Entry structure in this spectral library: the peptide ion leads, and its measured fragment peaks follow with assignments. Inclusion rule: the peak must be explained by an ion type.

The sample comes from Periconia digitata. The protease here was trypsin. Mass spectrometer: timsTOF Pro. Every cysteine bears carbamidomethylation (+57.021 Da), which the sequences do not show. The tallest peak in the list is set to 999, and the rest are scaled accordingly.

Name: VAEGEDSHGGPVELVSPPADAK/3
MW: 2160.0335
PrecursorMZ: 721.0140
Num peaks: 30
284.121 25 internal-PAD
449.251 19 y9^2
468.202 16 b5-H2O
470.188 17 b10^2
501.263 24 y5
568.247 23 b12^2
580.301 35 y6-H2O
583.236 61 b6-H2O
598.314 429 y6
659.844 18 y14-H2O^2
685.345 819 y7
715.346 19 precursor-NH3^3
773.355 52 b16-H2O^2
780.900 58 y16^2
784.415 466 y8
897.499 94 y9
931.445 48 y19^2
939.380 76 b10
986.974 25 y20-H2O^2
1007.965 28 b21^2
1026.548 119 y10
1031.482 79 y21^2
1107.499 119 a12
1135.498 51 b12
1264.524 999 b13
1377.623 721 b14
1476.686 483 b15
1563.714 387 b16
1675.799 57 y17
1990.923 531 y20
Chance of being right: 0.99